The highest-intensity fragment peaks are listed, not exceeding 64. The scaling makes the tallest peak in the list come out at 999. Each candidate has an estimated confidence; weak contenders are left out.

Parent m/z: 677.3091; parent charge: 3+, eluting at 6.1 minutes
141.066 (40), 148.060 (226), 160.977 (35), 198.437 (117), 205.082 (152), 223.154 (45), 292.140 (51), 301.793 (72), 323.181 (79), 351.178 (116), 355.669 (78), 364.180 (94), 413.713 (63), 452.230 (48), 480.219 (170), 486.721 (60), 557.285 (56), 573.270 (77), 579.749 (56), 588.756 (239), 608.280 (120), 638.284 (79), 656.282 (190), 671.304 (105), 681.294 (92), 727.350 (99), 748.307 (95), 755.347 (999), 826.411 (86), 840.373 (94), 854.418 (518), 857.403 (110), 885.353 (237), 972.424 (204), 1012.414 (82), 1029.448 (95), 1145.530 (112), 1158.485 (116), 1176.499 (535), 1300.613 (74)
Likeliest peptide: VGGHEQFVPGHHKDANDGE
ID confidence: 0.99
Close rivals: none
Mods: none
Elemental formula: C86H124N28O30
From protein: t-SNARE coiled-coil homology domain-containing protein (SMACR_07391, A0A8S8ZL40)
Residues: 447-465
Precursor neutral mass: 2028.905 Da
Annotated peaks: b7 755.35, y11 1176.50, b8 854.42, y11^2+ 588.76, y8 885.35, y1 148.06, b5 480.22, y2 205.08, b6 608.28, y11-18 1158.49, b4 351.18, b11 1145.53, p-18^3+ 671.30, a7 727.35, y7 748.31, y15^2+ 840.37, y12^2+ 638.28, a4 323.18, b11^2+ 573.27, y11-18^2+ 579.75, internal-PGH 292.14

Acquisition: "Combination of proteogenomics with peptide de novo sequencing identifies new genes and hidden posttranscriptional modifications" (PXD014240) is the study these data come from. In terms of species, the sample is from Sordaria macrospora. The sample: strain: R19027 (wild type); genotype: wild type; genome: PRJNA391581; material: mycelium; time: 7 days; medium: BMM liquid medium; method: trypsin digestion, pH 8. Protease: trypsin.